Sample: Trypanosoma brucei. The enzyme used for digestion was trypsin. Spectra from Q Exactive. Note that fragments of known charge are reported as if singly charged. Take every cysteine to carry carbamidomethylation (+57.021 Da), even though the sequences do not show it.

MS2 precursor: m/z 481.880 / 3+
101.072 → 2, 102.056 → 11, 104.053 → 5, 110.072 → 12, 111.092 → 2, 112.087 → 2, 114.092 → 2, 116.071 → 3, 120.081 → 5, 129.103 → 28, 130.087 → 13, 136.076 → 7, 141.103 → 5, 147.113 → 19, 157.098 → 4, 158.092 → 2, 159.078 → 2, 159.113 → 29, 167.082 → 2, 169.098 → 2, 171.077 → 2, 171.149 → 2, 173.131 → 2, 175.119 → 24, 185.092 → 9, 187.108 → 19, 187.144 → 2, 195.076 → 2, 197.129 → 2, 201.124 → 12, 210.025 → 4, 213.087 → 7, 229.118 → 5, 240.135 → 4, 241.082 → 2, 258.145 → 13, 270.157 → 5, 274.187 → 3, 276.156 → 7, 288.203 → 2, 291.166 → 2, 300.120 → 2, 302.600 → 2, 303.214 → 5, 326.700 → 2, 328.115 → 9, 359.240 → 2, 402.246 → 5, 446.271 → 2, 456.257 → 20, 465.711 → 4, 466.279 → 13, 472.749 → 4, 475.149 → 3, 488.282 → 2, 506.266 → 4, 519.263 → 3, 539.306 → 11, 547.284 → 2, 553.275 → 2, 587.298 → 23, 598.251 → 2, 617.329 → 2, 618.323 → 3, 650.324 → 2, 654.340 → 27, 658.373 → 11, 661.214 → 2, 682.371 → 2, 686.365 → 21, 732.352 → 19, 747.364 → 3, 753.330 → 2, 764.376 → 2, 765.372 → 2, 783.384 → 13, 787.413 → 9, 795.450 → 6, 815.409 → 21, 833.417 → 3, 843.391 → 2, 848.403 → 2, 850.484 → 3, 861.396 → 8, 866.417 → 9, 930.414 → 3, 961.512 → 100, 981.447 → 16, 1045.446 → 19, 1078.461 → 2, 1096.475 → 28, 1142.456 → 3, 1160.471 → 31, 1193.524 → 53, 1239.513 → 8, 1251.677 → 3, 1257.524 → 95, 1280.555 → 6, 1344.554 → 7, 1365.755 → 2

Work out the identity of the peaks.
y1 175.119 | y2 303.214 | y3 466.279 | y5 654.340 | y6 783.384 | y7 930.414 | y7^2+ 465.711 | y8 1045.446 | y9 1160.471 | y10 1257.524 | y11 1344.554 | b2 187.108 | y1-NH3 158.092 | y6-H2O 765.372 | y7-CH4SO 866.417 | y8-CH4SO 981.447 | y9-CH4SO 1096.475 | y9-H2O 1142.456 | y10-CH4SO 1193.524 | y10-H2O 1239.513 | y11-CH4SO 1280.555 | b2-H2O 169.098 | a2 159.113 | int(SPD) 300.120 | int(PDD) 328.115 | int(PDDM(+15.99)) 475.149 | int(PDDM(+15.99)EG) 661.214 | immonium E 102.056 | immonium M 104.053 | immonium R-NH3 112.087 | immonium Y 136.076

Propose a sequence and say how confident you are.
VSPDDM(+15.99)EGMYKR - 0.99